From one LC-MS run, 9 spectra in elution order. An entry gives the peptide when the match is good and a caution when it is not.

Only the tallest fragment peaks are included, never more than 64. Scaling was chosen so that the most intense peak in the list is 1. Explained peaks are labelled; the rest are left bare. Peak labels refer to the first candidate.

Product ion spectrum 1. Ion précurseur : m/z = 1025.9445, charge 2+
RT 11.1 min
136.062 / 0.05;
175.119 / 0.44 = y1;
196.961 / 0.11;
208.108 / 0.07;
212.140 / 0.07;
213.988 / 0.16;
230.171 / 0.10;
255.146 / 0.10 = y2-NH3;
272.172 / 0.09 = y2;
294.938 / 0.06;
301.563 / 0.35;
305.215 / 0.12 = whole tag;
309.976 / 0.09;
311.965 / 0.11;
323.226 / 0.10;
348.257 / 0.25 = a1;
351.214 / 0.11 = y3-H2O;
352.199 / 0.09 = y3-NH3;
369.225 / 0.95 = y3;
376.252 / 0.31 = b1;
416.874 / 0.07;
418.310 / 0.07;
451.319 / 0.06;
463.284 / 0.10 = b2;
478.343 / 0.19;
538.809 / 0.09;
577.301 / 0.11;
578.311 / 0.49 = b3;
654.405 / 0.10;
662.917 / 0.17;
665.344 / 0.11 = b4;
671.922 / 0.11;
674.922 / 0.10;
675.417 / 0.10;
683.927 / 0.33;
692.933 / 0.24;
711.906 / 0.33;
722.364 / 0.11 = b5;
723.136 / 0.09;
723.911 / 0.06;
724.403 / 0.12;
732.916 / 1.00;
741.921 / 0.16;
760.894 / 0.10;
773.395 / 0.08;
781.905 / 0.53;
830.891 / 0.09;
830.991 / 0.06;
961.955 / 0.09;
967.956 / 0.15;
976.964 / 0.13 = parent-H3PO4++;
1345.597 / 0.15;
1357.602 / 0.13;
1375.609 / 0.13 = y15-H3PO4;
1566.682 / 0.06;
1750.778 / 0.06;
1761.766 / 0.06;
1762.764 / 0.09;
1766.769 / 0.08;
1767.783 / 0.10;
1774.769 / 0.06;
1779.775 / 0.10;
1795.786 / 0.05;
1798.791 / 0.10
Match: [+304.2071]-ASDSGPSSSSSSSSS[+79.9663]PPR
Assignment confidence: about even
Alternative assignments: [+304.2071]-ASDSGPSS[+79.9663]SSSSSSSPPR - less likely; [+304.2071]-ASDSGPS[+79.9663]SSSSSSSSPPR - less likely; [+304.2071]-ASDSGPSSS[+79.9663]SSSSSSPPR - less likely

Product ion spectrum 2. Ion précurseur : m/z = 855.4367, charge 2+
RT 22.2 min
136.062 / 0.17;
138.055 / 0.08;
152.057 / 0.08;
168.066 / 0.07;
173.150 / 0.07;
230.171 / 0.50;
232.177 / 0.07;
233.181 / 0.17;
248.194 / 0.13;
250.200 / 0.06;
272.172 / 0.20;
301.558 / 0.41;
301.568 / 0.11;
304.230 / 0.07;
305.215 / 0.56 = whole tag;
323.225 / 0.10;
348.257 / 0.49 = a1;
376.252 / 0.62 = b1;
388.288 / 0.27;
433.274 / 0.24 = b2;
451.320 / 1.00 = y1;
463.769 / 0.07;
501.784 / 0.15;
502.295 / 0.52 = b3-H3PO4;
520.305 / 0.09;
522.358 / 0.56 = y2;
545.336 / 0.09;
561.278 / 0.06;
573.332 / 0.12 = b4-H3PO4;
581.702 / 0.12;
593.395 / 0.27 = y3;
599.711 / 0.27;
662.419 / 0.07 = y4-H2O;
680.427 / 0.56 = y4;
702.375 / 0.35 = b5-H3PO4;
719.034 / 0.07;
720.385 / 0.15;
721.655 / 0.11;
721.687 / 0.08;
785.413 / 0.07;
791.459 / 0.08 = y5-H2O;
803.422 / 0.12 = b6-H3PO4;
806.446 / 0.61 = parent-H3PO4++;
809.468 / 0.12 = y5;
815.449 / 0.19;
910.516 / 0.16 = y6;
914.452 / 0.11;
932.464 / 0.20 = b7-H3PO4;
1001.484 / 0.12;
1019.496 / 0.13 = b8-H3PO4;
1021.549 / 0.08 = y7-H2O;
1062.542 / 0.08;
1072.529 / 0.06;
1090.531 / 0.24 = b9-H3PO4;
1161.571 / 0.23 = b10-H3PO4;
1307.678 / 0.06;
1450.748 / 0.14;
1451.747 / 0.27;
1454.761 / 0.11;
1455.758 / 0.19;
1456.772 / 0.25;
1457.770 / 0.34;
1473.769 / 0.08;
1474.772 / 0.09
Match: [+304.2071]-AGS[+79.9663]AETESAAK[+304.2071]
Assignment confidence: highly likely
Alternative assignments: none found
Residues the ladder does not order: S3-E5

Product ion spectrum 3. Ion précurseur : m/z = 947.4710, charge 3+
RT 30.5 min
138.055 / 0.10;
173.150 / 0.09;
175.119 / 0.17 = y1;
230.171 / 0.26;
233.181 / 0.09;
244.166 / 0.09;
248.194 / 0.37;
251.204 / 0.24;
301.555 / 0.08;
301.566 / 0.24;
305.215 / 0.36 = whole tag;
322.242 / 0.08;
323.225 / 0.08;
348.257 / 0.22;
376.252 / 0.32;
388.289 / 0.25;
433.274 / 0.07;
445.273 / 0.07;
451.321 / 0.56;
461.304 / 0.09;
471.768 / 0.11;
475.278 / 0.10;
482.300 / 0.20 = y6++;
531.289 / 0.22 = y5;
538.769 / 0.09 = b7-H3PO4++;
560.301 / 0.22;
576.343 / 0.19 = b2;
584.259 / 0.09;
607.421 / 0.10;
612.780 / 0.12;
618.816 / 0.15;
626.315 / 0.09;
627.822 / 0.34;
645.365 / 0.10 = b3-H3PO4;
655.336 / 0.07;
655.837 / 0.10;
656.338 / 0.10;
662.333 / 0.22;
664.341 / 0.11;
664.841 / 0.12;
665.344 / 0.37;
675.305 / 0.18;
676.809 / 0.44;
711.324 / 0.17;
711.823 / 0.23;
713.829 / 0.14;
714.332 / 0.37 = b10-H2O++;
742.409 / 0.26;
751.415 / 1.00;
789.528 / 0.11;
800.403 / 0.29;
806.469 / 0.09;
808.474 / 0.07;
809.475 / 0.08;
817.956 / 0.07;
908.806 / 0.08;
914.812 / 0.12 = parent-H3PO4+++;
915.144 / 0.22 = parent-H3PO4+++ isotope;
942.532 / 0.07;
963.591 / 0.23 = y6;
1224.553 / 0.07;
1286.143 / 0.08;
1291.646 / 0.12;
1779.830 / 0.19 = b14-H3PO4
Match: [+304.2071]-RDS[+79.9663]SESQLASTESDK[+304.2071]PTTGR
Assignment confidence: about even
Alternative assignments: [+304.2071]-RDSS[+79.9663]ESQLASTESDK[+304.2071]PTTGR - less likely; [+304.2071]-RDSSES[+79.9663]QLASTESDK[+304.2071]PTTGR - less likely

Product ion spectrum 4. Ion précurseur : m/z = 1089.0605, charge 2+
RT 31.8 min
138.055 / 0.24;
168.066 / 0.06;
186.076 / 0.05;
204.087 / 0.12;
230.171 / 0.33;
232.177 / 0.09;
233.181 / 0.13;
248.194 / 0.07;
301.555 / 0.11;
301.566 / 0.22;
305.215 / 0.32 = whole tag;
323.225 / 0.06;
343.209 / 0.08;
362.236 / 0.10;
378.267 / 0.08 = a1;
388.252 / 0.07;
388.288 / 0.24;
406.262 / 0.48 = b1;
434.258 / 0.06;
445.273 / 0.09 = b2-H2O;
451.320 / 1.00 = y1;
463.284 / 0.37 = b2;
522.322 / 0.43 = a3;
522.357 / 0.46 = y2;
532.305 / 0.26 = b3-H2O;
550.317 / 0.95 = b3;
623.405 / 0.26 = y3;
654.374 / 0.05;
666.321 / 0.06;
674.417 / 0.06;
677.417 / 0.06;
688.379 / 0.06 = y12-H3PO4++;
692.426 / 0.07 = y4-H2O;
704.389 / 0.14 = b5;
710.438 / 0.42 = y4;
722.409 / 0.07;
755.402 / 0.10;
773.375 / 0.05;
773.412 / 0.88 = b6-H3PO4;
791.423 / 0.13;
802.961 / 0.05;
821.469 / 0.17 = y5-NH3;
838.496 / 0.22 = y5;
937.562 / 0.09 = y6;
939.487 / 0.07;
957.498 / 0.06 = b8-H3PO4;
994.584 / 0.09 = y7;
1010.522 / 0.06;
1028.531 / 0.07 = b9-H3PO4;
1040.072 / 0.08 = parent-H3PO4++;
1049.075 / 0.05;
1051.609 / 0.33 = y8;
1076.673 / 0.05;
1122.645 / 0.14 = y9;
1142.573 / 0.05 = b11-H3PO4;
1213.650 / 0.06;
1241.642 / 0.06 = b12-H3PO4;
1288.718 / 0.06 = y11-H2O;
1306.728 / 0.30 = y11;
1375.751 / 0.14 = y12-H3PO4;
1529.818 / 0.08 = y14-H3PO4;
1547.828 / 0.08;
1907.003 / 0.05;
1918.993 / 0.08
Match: [+304.2071]-TGSPGS[+79.9663]PSAGGVQSTAK[+304.2071]
Assignment confidence: about even
Alternative assignments: [+304.2071]-TGSPGSPS[+79.9663]AGGVQSTAK[+304.2071] - about even

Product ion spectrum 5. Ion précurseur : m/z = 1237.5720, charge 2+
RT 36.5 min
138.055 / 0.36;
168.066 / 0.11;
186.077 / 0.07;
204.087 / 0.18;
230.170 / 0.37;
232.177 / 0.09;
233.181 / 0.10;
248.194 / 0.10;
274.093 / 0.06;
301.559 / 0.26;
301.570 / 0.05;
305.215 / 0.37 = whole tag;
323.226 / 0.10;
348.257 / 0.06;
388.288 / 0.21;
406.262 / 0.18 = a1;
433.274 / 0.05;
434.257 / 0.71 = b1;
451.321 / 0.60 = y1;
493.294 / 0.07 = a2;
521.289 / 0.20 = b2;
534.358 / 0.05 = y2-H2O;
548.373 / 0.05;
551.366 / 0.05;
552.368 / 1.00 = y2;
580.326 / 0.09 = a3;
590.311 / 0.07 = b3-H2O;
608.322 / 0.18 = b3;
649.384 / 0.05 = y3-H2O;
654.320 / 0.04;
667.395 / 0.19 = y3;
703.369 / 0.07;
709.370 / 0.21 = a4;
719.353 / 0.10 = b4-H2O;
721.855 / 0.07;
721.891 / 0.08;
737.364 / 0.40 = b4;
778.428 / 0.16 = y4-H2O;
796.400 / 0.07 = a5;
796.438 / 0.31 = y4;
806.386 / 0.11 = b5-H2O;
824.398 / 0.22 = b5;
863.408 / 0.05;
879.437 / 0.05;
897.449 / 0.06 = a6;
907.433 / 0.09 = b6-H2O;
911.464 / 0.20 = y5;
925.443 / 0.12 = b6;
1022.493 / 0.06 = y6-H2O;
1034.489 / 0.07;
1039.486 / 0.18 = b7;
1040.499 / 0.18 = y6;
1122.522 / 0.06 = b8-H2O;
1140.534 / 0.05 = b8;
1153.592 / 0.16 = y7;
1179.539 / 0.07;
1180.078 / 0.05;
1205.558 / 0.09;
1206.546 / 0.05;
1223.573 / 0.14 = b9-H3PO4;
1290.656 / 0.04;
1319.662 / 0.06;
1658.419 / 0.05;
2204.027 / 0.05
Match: [+304.2071]-ESSESTNTT[+79.9663]IEDEDTK[+304.2071]
Assignment confidence: highly likely
Alternative assignments: [+304.2071]-ESSESTNT[+79.9663]TIEDEDTK[+304.2071] - less likely
Residues the ladder does not order: none

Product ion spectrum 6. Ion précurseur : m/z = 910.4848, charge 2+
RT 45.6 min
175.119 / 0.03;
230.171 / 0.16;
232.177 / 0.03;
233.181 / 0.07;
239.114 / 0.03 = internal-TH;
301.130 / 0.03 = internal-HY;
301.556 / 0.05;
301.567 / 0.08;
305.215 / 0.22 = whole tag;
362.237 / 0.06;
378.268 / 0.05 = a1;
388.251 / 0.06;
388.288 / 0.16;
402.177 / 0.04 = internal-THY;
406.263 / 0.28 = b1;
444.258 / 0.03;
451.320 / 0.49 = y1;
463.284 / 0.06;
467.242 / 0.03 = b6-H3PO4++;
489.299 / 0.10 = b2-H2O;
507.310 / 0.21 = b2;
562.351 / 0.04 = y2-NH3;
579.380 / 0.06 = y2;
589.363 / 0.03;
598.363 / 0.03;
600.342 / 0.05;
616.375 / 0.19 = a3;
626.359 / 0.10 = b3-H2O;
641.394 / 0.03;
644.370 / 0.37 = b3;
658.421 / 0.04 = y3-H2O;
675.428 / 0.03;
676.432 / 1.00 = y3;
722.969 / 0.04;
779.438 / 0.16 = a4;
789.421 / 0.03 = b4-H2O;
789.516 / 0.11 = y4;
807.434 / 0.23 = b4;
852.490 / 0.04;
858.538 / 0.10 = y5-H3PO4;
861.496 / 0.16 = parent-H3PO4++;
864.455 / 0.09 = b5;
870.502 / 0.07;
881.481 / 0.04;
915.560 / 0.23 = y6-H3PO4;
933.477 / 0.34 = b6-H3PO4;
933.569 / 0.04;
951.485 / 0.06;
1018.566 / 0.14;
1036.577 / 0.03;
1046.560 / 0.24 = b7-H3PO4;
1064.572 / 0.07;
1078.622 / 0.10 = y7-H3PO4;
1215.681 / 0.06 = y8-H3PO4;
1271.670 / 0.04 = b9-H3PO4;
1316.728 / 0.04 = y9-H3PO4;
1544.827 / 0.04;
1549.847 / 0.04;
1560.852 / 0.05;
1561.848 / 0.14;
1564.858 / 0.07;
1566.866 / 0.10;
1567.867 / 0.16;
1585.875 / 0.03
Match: [+304.2071]-TTHYGS[+79.9663]LPQK[+304.2071]
Assignment confidence: almost certain
Alternative assignments: none found
Residues the ladder does not order: none

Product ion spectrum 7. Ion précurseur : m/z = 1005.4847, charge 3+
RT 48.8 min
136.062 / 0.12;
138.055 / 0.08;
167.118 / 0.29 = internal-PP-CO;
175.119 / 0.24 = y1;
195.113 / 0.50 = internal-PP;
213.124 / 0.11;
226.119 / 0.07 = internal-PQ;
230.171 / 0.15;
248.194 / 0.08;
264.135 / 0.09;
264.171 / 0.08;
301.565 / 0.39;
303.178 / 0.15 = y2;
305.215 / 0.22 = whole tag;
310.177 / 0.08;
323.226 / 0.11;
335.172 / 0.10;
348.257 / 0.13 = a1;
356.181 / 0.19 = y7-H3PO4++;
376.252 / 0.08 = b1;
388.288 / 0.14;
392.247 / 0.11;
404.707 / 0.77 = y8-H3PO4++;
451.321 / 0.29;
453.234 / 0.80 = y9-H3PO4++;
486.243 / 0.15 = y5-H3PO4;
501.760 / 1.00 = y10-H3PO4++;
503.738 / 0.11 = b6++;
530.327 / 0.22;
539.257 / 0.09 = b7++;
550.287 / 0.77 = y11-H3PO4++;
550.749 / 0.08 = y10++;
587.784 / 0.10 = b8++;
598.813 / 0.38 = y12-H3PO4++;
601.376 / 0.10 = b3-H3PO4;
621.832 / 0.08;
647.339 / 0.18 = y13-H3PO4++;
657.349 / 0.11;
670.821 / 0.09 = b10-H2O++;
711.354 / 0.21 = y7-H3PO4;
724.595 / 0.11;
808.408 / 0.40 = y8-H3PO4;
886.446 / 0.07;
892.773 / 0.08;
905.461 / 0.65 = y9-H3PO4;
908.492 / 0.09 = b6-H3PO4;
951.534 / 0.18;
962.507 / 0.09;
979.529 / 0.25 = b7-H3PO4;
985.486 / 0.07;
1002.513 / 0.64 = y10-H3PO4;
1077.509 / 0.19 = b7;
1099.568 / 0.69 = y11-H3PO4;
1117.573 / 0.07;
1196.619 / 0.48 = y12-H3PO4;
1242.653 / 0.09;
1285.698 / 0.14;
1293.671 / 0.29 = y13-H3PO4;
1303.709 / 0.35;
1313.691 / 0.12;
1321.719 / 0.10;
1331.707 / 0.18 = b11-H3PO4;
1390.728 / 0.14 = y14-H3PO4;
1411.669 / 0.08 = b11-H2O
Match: [+304.2071]-ARS[+79.9663]SYGAPPSAPPPPPPPPPQGGS[+79.9663]QR
Assignment confidence: more likely than not
Alternative assignments: [+304.2071]-ARSS[+79.9663]YGAPPSAPPPPPPPPPQGGS[+79.9663]QR - less likely

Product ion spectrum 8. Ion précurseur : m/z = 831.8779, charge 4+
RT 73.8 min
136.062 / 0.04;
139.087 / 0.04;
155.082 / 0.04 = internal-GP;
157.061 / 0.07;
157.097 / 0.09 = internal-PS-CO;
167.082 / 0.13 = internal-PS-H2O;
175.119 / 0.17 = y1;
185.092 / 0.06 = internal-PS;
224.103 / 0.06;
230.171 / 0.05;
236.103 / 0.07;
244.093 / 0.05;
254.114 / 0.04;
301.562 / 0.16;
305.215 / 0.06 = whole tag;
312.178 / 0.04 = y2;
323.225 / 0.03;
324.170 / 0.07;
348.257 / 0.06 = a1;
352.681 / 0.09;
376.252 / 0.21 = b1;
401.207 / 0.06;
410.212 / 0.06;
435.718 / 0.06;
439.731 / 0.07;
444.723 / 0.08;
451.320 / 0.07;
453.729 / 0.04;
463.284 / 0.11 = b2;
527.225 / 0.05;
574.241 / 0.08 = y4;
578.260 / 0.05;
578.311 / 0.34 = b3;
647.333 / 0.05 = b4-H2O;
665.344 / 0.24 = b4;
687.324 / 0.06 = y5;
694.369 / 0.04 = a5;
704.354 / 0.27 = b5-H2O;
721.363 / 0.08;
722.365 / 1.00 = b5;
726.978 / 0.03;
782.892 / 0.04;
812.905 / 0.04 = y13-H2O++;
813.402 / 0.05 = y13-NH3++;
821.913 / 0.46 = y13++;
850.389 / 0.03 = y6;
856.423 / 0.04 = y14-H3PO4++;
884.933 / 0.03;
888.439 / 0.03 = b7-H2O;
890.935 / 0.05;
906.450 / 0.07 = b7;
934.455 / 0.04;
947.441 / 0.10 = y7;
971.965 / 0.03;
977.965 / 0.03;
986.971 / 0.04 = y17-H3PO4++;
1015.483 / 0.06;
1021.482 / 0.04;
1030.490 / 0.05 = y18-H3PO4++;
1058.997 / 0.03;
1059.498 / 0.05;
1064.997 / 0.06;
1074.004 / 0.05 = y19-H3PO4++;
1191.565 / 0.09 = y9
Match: [+304.2071]-ASDSGPSSSSSSSSS[+79.9663]PPRTPFPYITC[+58.0055]HR
Assignment confidence: more likely than not
Alternative assignments: none found

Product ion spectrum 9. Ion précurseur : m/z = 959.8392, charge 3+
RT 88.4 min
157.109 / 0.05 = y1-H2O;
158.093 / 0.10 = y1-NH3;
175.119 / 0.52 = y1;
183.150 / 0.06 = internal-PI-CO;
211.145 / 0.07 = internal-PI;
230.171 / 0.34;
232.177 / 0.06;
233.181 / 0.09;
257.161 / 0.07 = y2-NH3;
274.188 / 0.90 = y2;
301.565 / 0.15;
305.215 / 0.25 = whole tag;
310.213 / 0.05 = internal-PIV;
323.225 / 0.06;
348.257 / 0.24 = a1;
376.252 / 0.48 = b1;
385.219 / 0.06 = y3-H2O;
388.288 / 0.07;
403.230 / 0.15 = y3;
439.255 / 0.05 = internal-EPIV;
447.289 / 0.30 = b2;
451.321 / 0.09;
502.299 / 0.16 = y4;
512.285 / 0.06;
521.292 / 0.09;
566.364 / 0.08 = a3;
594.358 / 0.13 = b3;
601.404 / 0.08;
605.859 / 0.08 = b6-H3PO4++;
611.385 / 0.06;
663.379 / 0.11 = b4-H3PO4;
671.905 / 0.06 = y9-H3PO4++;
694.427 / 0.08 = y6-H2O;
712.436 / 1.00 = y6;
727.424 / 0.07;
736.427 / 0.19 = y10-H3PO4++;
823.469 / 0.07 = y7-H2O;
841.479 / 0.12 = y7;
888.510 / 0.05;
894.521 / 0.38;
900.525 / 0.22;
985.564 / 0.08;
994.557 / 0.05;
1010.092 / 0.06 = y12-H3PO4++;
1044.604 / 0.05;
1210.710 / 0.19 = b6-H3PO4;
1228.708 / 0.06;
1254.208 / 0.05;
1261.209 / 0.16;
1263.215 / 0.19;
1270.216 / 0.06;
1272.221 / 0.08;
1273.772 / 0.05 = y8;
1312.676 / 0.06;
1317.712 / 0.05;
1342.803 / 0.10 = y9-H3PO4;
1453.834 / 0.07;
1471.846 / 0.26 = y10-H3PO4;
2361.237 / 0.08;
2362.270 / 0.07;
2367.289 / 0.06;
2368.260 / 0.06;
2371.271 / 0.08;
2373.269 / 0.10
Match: [+304.2071]-AAFS[+79.9663]K[+304.2071]DES[+79.9663]K[+304.2071]EPIVEVR
Assignment confidence: almost certain
Alternative assignments: none found
Residues the ladder does not order: S4-S8, P11-I12

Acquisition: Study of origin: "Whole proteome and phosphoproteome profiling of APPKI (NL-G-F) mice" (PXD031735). Taxonomy: Mus musculus. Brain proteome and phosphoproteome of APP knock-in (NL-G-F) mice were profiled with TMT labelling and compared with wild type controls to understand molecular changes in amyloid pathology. Sample details: material: brain. Proteins were digested with trypsin. Instrument: Q Exactive HF; fragmentation: HCD.